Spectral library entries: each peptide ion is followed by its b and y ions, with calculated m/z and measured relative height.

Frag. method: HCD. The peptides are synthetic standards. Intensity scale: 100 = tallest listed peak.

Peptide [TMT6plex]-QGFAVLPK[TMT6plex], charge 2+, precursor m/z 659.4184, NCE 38
358.229 ... 31 "b1+"
376.276 ... 21 "y1+"
415.250 ... 15 "b2+"
473.328 ... 100 "y2+"
562.319 ... 19 "b3+"
586.413 ... 15 "y3+"
633.356 ... 33 "b4+"
685.481 ... 4 "y4+"
732.424 ... 30 "b5+"
756.518 ... 4 "y5+"
845.508 ... 18 "b6+"
903.586 ... 1 "y6+"
960.608 ... 4 "y7+"

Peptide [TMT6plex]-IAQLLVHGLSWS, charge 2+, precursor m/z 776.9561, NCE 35
292.129 ... 6 "y2+"
343.254 ... 19 "b1+"
379.161 ... 2 "y3+"
414.291 ... 9 "b2+"
502.826 ... 50 "b7++"
531.337 ... 100 "b8++"
542.350 ... 27 "b3+"
587.879 ... 20 "b9++"
631.395 ... 18 "b10++"
655.434 ... 63 "b4+"
686.326 ... 12 "y6+"
724.435 ... 2 "b11++"
768.518 ... 91 "b5+"
785.394 ... 2 "y7+"
867.586 ... 83 "b6+"
1004.645 ... 5 "b7+"
1061.667 ... 3 "b8+"

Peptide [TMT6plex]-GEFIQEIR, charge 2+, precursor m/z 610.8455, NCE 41
175.119 ... 75 "y1+"
287.192 ... 10 "b1+"
288.203 ... 74 "y2+"
416.234 ... 48 "b2+"
417.246 ... 10 "y3+"
545.304 ... 7 "y4+"
563.303 ... 100 "b3+"
658.388 ... 6 "y5+"
676.387 ... 52 "b4+"
804.445 ... 34 "b5+"
805.457 ... 23 "y6+"
933.488 ... 20 "b6+"
934.499 ... 10 "y7+"

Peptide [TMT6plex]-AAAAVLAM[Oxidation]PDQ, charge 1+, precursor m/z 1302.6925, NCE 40
147.076 ... 3 "y1+"
262.103 ... 4 "y2+"
301.207 ... 23 "b1+"
359.156 ... 6 "y3+"
372.244 ... 36 "b2+"
443.282 ... 68 "b3+"
514.319 ... 100 "b4+"
613.387 ... 49 "b5+"
726.471 ... 17 "b6+"
797.508 ... 5 "b7+"

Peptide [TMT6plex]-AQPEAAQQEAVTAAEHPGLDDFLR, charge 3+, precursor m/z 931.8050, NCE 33
175.119 ... 4 "y1+"
301.207 ... 4 "b1+"
429.266 ... 14 "b2+"
435.271 ... 9 "y3+"
466.745 ... 2 "y8++"
535.275 ... 5 "y9++"
550.298 ... 7 "y4+"
655.361 ... 8 "b4+"
721.357 ... 4 "y13++"
726.398 ... 14 "b5+"
797.435 ... 19 "b6+"
835.431 ... 6 "y7+"
925.494 ... 20 "b7+"
932.484 ... 100 "y8+"
1053.553 ... 5 "b8+"
1069.542 ... 10 "y9+"
1182.595 ... 5 "b9+"
1198.585 ... 7 "y10+"
1253.632 ... 7 "b10+"
1269.622 ... 9 "y11+"
1340.659 ... 8 "y12+"
1352.701 ... 5 "b11+"
1441.707 ... 12 "y13+"
1540.775 ... 3 "y14+"
1724.865 ... 3 "b15+"

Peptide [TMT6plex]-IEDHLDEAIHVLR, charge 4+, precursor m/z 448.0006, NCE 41
175.119 ... 52 "y1+"
262.669 ... 26 "y4++"
288.203 ... 31 "y2+"
343.254 ... 17 "b1+"
362.695 ... 37 "b4++"
387.271 ... 56 "y3+"
419.237 ... 6 "b5++"
468.244 ... 9 "b10+++"
472.297 ... 19 "b2+"
476.750 ... 57 "b6++"
524.330 ... 43 "y4+"
541.272 ... 15 "b7++"
576.790 ... 4 "b8++"
587.324 ... 100 "b3+"
637.414 ... 9 "y5+"
708.452 ... 7 "y6+"
724.383 ... 20 "b4+"
837.494 ... 6 "y7+"
952.521 ... 9 "y8+"

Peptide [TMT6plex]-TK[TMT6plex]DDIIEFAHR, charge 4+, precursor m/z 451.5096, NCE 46
156.593 ... 2 "y2++"
175.119 ... 16 "y1+"
312.178 ... 5 "y2+"
331.218 ... 2 "b1+"
344.742 ... 3 "b2++"
383.215 ... 7 "y3+"
402.255 ... 16 "b3++"
459.768 ... 100 "b4++"
516.310 ... 3 "b5++"
530.283 ... 8 "y4+"
659.326 ... 6 "y5+"
918.530 ... 2 "b4+"

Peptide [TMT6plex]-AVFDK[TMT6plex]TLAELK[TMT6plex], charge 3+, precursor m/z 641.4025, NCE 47
301.207 ... 100 "b1+"
376.276 ... 45 "y1+"
400.276 ... 55 "b2+"
489.360 ... 35 "y2+"
510.318 ... 8 "b5++"
547.344 ... 20 "b3+"
560.842 ... 14 "b6++"
617.384 ... 14 "b7++"
618.402 ... 20 "y3+"
630.918 ... 11 "y7++"
652.903 ... 10 "b8++"
662.371 ... 63 "b4+"
688.432 ... 2 "y8++"
689.440 ... 24 "y4+"
717.424 ... 8 "b9++"
761.966 ... 2 "y9++"
802.524 ... 11 "y5+"
903.571 ... 7 "y6+"

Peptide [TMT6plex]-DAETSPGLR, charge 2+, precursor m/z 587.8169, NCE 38
175.119 ... 100 "y1+"
345.197 ... 50 "b1+"
416.234 ... 14 "b2+"
442.277 ... 29 "y4+"
529.309 ... 14 "y5+"
545.277 ... 50 "b3+"
630.357 ... 43 "y6+"
646.325 ... 36 "b4+"
733.357 ... 64 "b5+"
759.400 ... 7 "y7+"
830.437 ... 57 "y8+"
887.431 ... 36 "b7+"
1000.515 ... 14 "b8+"

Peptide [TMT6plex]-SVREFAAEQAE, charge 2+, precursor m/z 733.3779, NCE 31
148.060 ... 8 "y1+"
219.098 ... 11 "y2+"
317.202 ... 3 "b1+"
347.156 ... 5 "y3+"
424.745 ... 3 "b5++"
460.264 ... 5 "b6++"
495.782 ... 7 "b7++"
547.236 ... 2 "y5+"
560.303 ... 42 "b8++"
572.372 ... 2 "b3+"
624.333 ... 100 "b9++"
659.851 ... 70 "b10++"
701.414 ... 8 "b4+"
848.483 ... 2 "b5+"
919.520 ... 3 "b6+"
990.557 ... 5 "b7+"
1119.600 ... 9 "b8+"
1149.553 ... 1 "y10+"
1247.658 ... 4 "b9+"

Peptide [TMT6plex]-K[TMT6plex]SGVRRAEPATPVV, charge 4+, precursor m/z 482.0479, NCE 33
118.086 ... 16 "y1+"
314.207 ... 4 "y3+"
448.282 ... 9 "b8+++"
480.633 ... 1 "b9+++"
504.312 ... 10 "b10+++"
537.995 ... 100 "b11+++"
570.346 ... 15 "b12+++"
603.368 ... 38 "b13+++"
671.920 ... 2 "b8++"
806.488 ... 1 "b11++"

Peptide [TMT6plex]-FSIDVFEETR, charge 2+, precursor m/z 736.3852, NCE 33
175.119 ... 31 "y1+"
276.167 ... 100 "y2+"
377.239 ... 28 "b1+"
405.209 ... 21 "y3+"
464.271 ... 16 "b2+"
577.355 ... 10 "b3+"
681.320 ... 9 "y5+"
692.382 ... 89 "b4+"
780.389 ... 72 "y6+"
791.450 ... 34 "b5+"
895.416 ... 12 "y7+"
938.518 ... 20 "b6+"
1008.500 ... 6 "y8+"
1067.561 ... 28 "b7+"
1095.532 ... 27 "y9+"
1196.604 ... 37 "b8+"